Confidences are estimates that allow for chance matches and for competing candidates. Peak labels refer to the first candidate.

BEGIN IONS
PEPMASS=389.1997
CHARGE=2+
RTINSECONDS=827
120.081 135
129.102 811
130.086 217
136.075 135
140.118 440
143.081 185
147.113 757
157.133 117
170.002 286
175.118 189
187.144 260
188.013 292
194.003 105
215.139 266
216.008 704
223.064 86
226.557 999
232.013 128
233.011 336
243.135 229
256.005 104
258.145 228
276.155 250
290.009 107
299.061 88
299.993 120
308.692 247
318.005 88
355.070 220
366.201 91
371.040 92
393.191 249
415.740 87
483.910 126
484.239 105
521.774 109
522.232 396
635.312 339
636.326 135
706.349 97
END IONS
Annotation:
143.081: b2
175.118: y1
393.191: y3
522.232: y4
635.312: y5
706.349: y6
Putative peptide: AALESMR
ID confidence: probable, 90%
Modified residues: none
Error: -0.3 ppm
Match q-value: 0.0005
Measured neutral mass: 776.385 Da
Stretches of unproven order: S5-M6

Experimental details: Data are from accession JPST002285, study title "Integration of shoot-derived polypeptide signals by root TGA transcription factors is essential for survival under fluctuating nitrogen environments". Species sampled: Arabidopsis thaliana. The proteins underwent trypsin digestion. Acquisition: HCD on Orbitrap Exploris 480.